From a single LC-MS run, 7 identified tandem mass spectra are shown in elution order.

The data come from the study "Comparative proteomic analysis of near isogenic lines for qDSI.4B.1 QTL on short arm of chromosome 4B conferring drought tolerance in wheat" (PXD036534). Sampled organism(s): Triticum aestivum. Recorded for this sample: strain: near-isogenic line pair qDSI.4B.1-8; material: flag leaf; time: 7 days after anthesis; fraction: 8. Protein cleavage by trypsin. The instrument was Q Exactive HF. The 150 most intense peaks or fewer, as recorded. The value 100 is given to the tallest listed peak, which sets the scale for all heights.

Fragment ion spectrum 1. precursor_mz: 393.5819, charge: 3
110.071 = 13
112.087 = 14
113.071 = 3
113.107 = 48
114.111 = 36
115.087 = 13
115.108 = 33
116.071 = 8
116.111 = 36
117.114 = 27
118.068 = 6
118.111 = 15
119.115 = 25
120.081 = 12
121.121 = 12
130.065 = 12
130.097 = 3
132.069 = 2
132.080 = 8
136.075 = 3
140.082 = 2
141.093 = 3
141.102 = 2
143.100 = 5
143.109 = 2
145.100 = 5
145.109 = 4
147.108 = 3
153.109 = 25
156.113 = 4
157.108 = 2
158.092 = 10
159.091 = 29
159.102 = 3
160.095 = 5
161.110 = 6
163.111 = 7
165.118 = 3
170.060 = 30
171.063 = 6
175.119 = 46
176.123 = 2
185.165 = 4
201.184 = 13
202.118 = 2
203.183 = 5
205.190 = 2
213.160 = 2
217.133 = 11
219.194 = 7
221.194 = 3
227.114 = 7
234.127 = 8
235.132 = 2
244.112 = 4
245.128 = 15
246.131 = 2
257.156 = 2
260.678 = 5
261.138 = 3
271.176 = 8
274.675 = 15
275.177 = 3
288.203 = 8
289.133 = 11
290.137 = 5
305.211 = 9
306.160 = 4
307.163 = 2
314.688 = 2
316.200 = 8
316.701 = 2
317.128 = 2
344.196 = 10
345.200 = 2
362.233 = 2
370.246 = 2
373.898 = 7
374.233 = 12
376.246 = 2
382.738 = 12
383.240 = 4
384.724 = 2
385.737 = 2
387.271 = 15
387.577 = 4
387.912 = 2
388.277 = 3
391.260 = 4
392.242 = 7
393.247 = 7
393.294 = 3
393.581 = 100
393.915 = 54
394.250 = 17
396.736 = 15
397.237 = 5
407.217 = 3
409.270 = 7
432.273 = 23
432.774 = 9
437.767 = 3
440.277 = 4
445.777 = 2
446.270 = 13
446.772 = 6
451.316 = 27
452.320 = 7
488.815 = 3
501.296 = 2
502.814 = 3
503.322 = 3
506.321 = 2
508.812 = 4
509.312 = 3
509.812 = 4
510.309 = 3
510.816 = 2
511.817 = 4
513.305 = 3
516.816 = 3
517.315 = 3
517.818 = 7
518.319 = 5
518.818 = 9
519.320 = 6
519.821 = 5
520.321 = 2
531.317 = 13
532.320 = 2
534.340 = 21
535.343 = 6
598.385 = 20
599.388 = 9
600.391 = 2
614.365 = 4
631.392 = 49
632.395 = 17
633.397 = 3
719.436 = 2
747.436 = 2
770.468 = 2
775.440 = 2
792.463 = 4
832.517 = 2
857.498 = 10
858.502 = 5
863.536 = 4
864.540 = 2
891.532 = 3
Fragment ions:
mz,ion
175.119,y1 +R
288.203,y2 +I
387.271,y3 +V
534.340,y4 +F
631.392,y5 +P
316.200,y5++
274.675,b2++ +[iTRAQ8plex]-SR
792.463,b4 +PF
396.736,b4++
891.532,b5 +V
446.270,b5++
502.814,b6++ +I
157.108,y1-H2O
158.092,y1-NH3
271.176,y2-NH3
370.246,y3-NH3
517.315,y4-NH3
614.365,y5-NH3
770.468,y6-NH3
385.737,y6-NH3++
531.317,b2-NH3
314.688,b3-NH3++
775.440,b4-NH3
863.536,a5
387.577,parent-H2O+++
393.581,parent+++
344.196,internal PFV
112.087,R-NH3 immonium
305.211,intact tag
113.107,tag reporter
114.111,tag reporter
115.108,tag reporter
116.111,tag reporter
117.114,tag reporter
118.111,tag reporter
119.115,tag reporter
121.121,tag reporter
176.123,y1 M+1
275.177,b2++ M+1
316.701,y5++ M+1
345.200,internal PFV M+1
387.912,parent-H2O+++ M+1
388.277,y3 M+1
393.915,parent+++ M+1
394.250,parent+++ M+2
397.237,b4++ M+1
446.772,b5++ M+1
532.320,b2-NH3 M+1
535.343,y4 M+1
632.395,y5 M+1
633.397,y5 M+2
864.540,a5 M+1
Hits: {"[iTRAQ8plex]-SRPFVIR": 0.99}
Calculated mass: 1177.7238 Da

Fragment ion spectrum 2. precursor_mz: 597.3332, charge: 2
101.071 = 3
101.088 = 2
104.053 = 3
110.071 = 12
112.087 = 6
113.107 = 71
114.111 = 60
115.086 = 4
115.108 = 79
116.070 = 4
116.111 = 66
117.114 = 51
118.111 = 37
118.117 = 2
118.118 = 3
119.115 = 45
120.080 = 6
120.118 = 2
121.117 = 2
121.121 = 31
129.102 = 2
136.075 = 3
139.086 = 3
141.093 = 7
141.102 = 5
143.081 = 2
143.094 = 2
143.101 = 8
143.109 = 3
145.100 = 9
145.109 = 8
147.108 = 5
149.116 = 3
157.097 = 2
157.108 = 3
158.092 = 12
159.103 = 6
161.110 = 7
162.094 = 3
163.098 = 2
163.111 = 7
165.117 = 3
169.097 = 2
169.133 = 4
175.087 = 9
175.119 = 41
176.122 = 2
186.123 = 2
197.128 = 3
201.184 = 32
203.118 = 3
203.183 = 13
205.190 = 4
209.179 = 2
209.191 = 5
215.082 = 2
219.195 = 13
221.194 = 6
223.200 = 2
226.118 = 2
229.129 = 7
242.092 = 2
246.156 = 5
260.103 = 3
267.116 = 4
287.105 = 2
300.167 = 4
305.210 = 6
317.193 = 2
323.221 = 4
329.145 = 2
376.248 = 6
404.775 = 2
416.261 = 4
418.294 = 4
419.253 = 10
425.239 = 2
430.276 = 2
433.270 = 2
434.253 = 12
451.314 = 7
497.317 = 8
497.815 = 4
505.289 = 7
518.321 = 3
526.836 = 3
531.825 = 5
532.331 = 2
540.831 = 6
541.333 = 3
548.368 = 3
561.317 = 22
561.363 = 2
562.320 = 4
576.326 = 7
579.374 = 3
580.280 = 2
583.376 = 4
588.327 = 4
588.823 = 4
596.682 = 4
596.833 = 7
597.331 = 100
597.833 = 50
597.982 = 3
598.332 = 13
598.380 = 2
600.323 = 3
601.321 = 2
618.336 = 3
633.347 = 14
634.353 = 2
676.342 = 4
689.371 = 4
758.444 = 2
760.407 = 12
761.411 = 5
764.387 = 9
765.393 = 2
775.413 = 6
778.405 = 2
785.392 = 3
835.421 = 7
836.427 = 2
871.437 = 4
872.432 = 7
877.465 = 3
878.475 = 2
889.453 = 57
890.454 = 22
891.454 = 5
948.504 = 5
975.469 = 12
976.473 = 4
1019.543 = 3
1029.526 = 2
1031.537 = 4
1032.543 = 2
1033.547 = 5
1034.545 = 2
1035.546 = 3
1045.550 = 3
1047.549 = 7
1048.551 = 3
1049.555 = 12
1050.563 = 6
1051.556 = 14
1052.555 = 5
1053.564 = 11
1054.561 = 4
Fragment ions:
mz,ion
175.119,y1 +R
246.156,y2 +A
317.193,y3 +A
430.276,y4 +L
561.317,y5 +M
676.342,y6 +D
775.413,y7 +V
419.253,b1 +[iTRAQ8plex]-N
518.321,b2 +V
633.347,b3 +D
764.387,b4 +M
877.465,b5 +L
948.504,b6 +A
1019.543,b7 +A
157.108,y1-H2O
158.092,y1-NH3
229.129,y2-NH3
300.167,y3-NH3
588.327,parent-H2O++
597.331,parent++
104.053,M immonium
112.087,R-NH3 immonium
305.210,intact tag
113.107,tag reporter
114.111,tag reporter
115.108,tag reporter
116.111,tag reporter
117.114,tag reporter
118.111,tag reporter
118.117,tag reporter
118.118,tag reporter
119.115,tag reporter
120.118,tag reporter
121.117,tag reporter
121.121,tag reporter
176.122,y1 M+1
562.320,y5 M+1
588.823,parent-H2O++ M+1
597.833,parent++ M+1
598.332,parent++ M+2
634.353,b3 M+1
765.393,b4 M+1
878.475,b5 M+1
Hits: {"[iTRAQ8plex]-NVDMLAAR": 0.99}
Calculated mass: 1192.6541 Da

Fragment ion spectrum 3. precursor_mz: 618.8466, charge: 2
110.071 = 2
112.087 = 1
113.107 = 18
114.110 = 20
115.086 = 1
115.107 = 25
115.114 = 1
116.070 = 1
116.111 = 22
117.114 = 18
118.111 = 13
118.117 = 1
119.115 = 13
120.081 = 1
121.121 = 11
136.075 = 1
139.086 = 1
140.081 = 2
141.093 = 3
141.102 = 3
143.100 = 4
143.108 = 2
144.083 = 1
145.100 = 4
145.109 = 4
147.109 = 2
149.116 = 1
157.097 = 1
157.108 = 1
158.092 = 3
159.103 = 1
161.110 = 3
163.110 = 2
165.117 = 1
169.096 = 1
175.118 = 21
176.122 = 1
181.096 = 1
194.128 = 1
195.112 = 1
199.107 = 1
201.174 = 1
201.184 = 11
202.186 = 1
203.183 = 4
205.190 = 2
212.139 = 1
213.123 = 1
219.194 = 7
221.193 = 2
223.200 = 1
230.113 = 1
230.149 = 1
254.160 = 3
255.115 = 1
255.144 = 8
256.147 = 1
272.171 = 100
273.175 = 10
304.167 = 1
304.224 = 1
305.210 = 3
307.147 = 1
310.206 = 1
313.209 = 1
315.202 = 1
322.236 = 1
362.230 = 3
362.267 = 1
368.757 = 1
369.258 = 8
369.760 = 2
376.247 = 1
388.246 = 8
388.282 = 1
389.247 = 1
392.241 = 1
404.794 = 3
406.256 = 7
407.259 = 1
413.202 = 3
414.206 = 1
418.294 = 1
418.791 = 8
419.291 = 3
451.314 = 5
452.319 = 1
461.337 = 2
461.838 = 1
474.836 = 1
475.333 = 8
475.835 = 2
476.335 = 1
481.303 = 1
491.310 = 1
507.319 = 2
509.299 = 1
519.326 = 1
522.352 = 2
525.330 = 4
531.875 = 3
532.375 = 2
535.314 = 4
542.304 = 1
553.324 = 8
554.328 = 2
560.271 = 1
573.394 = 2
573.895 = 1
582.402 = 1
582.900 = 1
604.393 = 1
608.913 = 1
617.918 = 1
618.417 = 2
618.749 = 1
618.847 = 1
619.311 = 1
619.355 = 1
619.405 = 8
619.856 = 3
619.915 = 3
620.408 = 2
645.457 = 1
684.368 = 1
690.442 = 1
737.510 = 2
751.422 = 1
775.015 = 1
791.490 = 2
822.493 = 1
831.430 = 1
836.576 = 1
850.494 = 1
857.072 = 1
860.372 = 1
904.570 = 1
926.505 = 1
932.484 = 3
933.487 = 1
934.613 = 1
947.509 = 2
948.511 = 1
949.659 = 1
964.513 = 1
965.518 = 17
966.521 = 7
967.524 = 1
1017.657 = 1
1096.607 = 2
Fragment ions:
mz,ion
175.118,y1 +R
272.171,y2 +P
684.368,y6
831.430,y7 +F
406.256,b1 +[iTRAQ8plex]-T
553.324,b2 +F
751.422,b4 +PT
850.494,b5 +V
965.518,b6 +D
157.108,y1-H2O
158.092,y1-NH3
254.160,y2-H2O
255.144,y2-NH3
535.314,b2-H2O
947.509,b6-H2O
525.330,a2
618.847,parent++
181.096,internal PT-H2O
199.107,internal PT
413.202,internal PTVD
112.087,R-NH3 immonium
305.210,intact tag
113.107,tag reporter
114.110,tag reporter
115.107,tag reporter
115.114,tag reporter
116.111,tag reporter
117.114,tag reporter
118.111,tag reporter
118.117,tag reporter
119.115,tag reporter
121.121,tag reporter
176.122,y1 M+1
256.147,y2-NH3 M+1
273.175,y2 M+1
407.259,b1 M+1
414.206,internal PTVD M+1
554.328,b2 M+1
619.355,parent++ M+1
948.511,b6-H2O M+1
966.521,b6 M+1
967.524,b6 M+2
Hits: {"[iTRAQ8plex]-TFPTVDPR": 0.98}
Calculated mass: 1235.6817 Da

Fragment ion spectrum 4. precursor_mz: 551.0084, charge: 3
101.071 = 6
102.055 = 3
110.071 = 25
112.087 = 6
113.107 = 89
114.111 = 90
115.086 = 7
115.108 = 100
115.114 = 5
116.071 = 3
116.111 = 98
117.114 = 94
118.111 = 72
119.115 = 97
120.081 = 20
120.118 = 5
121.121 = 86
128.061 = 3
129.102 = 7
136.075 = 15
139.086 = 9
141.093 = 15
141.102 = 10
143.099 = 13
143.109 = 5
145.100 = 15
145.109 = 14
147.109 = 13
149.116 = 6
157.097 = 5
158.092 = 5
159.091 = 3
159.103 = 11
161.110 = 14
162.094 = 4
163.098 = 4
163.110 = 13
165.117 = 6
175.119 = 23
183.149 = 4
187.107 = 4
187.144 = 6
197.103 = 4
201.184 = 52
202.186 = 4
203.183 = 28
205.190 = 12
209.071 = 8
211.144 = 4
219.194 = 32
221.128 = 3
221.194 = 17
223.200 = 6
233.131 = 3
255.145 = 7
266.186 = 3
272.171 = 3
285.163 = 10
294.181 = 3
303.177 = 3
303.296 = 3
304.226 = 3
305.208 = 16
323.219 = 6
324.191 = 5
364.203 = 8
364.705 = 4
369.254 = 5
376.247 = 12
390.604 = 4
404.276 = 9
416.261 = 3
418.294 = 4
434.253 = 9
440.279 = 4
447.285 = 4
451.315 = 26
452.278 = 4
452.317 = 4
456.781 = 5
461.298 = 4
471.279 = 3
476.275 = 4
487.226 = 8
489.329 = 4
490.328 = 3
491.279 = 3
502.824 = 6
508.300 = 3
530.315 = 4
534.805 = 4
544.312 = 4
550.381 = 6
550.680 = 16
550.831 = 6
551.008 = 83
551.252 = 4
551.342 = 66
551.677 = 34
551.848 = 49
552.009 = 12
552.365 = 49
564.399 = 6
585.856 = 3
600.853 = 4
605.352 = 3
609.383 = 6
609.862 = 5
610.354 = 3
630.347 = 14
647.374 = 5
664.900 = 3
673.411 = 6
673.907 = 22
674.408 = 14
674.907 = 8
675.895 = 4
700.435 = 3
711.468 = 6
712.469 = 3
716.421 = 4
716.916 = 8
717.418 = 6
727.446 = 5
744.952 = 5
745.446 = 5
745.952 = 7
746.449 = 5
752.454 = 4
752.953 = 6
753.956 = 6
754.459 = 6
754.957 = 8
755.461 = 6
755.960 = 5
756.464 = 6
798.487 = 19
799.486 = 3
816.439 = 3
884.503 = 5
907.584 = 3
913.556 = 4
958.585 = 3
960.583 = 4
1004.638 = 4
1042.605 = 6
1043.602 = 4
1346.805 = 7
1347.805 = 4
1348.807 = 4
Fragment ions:
mz,ion
451.315,y1 +K[iTRAQ8plex]
564.399,y2 +L
711.468,y3 +F
907.584,y5 +PV
1004.638,y6 +P
502.824,y6++
609.383,y8++ +GR
434.253,b1 +[iTRAQ8plex]-E
491.279,b2 +G
647.374,b3 +R
324.191,b3++
544.312,b7++
600.853,b8++ +L
630.347,b3-NH3
364.203,b4-NH3++
551.008,parent+++
102.055,E immonium
112.087,R-NH3 immonium
305.208,intact tag
113.107,tag reporter
114.111,tag reporter
115.108,tag reporter
115.114,tag reporter
116.111,tag reporter
117.114,tag reporter
118.111,tag reporter
119.115,tag reporter
120.118,tag reporter
121.121,tag reporter
364.705,b4-NH3++ M+1
452.317,y1 M+1
551.342,parent+++ M+1
551.677,parent+++ M+2
552.009,parent+++ M+3
712.469,y3 M+1
Hits: {"[iTRAQ8plex]-EGRPPVFLK[iTRAQ8plex]": 0.90}
Calculated mass: 1650.0078 Da

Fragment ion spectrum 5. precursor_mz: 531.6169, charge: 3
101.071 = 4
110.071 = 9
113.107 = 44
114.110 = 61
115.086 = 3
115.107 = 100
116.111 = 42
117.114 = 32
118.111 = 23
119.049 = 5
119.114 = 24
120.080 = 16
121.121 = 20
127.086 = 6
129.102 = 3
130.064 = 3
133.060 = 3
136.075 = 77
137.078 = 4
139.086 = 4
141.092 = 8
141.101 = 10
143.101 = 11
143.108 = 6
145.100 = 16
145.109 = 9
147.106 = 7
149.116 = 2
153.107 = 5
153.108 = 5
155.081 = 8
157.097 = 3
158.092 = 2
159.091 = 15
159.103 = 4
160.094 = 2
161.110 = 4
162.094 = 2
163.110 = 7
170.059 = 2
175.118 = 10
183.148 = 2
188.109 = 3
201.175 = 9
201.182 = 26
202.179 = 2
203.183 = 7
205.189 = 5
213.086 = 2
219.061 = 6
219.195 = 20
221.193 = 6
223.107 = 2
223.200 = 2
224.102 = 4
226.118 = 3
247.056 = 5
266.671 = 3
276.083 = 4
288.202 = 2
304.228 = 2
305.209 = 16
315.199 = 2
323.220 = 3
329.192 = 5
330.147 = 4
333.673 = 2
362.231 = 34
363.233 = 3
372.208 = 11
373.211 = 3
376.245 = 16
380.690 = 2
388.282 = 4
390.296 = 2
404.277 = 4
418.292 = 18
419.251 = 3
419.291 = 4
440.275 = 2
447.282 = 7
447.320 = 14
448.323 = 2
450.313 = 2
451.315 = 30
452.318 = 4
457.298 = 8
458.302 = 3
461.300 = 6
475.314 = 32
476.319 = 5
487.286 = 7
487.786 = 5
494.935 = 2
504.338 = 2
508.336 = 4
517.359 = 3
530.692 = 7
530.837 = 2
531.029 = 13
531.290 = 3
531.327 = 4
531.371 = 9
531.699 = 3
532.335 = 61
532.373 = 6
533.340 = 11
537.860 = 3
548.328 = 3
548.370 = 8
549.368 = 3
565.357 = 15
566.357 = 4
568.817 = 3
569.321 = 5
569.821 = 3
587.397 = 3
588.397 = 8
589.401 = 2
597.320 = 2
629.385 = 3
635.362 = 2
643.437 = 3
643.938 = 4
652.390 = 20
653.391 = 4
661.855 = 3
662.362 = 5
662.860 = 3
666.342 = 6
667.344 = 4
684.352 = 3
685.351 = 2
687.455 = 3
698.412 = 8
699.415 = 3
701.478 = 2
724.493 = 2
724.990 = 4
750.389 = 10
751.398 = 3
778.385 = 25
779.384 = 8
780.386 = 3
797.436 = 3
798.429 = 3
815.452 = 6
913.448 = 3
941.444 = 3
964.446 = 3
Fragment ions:
mz,ion
451.315,y1 +K[iTRAQ8plex]
565.357,y2 +N
652.390,y3 +S
815.452,y4 +Y
964.446,y5 +C[Methylthio]
362.231,b1 +[iTRAQ8plex]-G
475.314,b2 +I
629.385,b4 +GP
778.385,b5 +C[Methylthio]
941.444,b6 +Y
548.328,y2-NH3
635.362,y3-NH3
797.436,y4-H2O
798.429,y4-NH3
447.320,a2
504.338,a3
750.389,a5
913.448,a6
136.075,Y immonium
305.209,intact tag
113.107,tag reporter
114.110,tag reporter
115.107,tag reporter
116.111,tag reporter
117.114,tag reporter
118.111,tag reporter
119.114,tag reporter
121.121,tag reporter
137.078,Y immonium M+1
363.233,b1 M+1
448.323,a2 M+1
452.318,y1 M+1
476.319,b2 M+1
566.357,y2 M+1
653.391,y3 M+1
751.398,a5 M+1
779.384,b5 M+1
780.386,b5 M+2
Hits: {"[iTRAQ8plex]-GIGPC[Methylthio]YSNK[iTRAQ8plex]": 0.99}
Calculated mass: 1591.8312 Da

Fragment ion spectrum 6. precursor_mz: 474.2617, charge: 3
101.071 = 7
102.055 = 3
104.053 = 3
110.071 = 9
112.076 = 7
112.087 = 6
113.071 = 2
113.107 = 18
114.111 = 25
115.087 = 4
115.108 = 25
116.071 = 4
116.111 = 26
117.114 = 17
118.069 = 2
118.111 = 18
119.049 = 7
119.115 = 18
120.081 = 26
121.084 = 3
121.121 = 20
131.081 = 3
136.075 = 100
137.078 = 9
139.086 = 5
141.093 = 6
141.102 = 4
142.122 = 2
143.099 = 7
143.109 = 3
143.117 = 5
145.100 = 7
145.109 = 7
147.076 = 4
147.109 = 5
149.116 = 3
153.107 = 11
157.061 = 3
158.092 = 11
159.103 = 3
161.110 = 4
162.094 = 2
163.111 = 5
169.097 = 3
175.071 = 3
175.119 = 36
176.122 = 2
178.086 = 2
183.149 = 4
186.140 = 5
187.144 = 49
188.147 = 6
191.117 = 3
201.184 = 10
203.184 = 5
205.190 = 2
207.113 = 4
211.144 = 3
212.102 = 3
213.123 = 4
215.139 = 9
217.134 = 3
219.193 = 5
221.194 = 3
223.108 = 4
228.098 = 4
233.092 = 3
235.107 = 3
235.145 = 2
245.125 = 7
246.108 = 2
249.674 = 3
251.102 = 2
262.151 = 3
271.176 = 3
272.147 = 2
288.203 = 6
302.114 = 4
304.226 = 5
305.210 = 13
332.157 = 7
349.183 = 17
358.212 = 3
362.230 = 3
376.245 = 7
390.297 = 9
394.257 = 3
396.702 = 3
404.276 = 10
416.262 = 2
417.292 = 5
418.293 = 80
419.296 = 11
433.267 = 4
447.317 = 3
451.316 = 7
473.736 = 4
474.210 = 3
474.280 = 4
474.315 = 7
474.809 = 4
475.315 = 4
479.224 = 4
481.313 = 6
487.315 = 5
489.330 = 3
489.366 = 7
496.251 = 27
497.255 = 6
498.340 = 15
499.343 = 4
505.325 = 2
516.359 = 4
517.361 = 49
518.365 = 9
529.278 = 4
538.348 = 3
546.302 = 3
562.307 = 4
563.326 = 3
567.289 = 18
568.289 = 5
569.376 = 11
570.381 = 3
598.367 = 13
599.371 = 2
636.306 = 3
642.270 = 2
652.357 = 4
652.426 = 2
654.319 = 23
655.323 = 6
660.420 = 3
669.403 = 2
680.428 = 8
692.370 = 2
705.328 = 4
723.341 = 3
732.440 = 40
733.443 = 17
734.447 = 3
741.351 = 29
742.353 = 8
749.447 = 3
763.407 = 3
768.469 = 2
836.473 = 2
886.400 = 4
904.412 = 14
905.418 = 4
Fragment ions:
mz,ion
175.119,y1 +R
262.151,y2 +S
349.183,y3 +S
496.251,y4 +F
567.289,y5 +A
654.319,y6 +S
741.351,y7 +S
904.412,y8 +Y
418.293,b1 +[iTRAQ8plex]-L
517.361,b2 +V
680.428,b3 +Y
158.092,y1-NH3
245.125,y2-NH3
332.157,y3-NH3
479.224,y4-NH3
636.306,y6-H2O
723.341,y7-H2O
886.400,y8-H2O
749.447,b4-H2O
836.473,b5-H2O
390.297,a1
489.366,a2
652.426,a3
147.076,internal SS-CO
157.061,internal SS-H2O
175.071,internal SS
207.113,internal FS-CO
223.108,internal YS-CO
228.098,internal SSA-H2O
233.092,internal YS-H2O
235.107,internal FS
246.108,internal SSA
251.102,internal YS
112.087,R-NH3 immonium
136.075,Y immonium
305.210,intact tag
113.107,tag reporter
114.111,tag reporter
115.108,tag reporter
116.111,tag reporter
117.114,tag reporter
118.111,tag reporter
119.115,tag reporter
121.121,tag reporter
137.078,Y immonium M+1
176.122,y1 M+1
419.296,b1 M+1
497.255,y4 M+1
518.365,b2 M+1
568.289,y5 M+1
655.323,y6 M+1
742.353,y7 M+1
905.418,y8 M+1
Hits: {"[iTRAQ8plex]-LVYSSAFSSR": 0.99}
Calculated mass: 1419.7665 Da

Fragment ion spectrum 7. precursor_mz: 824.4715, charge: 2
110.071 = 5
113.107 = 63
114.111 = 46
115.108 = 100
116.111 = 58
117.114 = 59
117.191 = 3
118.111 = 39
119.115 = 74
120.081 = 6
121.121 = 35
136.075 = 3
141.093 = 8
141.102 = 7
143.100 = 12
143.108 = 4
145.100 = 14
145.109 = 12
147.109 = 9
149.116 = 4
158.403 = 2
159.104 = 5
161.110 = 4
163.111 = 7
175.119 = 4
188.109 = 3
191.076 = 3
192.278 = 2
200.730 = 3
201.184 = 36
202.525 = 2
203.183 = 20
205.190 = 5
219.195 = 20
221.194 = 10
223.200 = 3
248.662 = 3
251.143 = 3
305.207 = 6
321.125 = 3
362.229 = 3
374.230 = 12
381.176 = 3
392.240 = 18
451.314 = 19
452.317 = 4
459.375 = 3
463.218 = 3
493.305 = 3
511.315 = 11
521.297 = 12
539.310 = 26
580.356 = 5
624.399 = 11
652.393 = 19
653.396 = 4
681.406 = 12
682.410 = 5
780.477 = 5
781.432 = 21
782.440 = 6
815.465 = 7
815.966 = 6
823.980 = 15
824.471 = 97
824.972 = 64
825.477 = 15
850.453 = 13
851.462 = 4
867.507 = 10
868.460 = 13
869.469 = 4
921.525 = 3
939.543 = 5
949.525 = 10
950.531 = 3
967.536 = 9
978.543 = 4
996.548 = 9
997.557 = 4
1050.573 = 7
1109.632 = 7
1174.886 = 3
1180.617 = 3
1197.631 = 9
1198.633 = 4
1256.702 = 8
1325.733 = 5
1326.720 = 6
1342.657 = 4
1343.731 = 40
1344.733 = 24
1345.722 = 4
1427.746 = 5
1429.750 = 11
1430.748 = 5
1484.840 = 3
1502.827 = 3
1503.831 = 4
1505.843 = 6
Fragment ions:
mz,ion
451.314,y1 +K[iTRAQ8plex]
580.356,y2 +E
681.406,y3 +T
780.477,y4 +V
867.507,y5 +S
996.548,y6 +E
1109.632,y7 +I
1256.702,y8 +F
392.240,b1 +[iTRAQ8plex]-S
539.310,b2 +F
652.393,b3 +I
781.432,b4 +E
868.460,b5 +S
967.536,b6 +V
1197.631,b8 +TE
978.543,y6-H2O
521.297,b2-H2O
850.453,b5-H2O
949.525,b6-H2O
1050.573,b7-H2O
511.315,a2
624.399,a3
939.543,a6
815.465,parent-H2O++
824.471,parent++
113.107,tag reporter
114.111,tag reporter
115.108,tag reporter
116.111,tag reporter
117.114,tag reporter
118.111,tag reporter
119.115,tag reporter
121.121,tag reporter
452.317,y1 M+1
653.396,b3 M+1
682.410,y3 M+1
782.440,b4 M+1
815.966,parent-H2O++ M+1
824.972,parent++ M+1
825.477,parent++ M+2
851.462,b5-H2O M+1
869.469,b5 M+1
950.531,b6-H2O M+1
997.557,y6 M+1
1198.633,b8 M+1
Hits: {"[iTRAQ8plex]-SFIESVTEK[iTRAQ8plex]": 0.99}
Calculated mass: 1646.9341 Da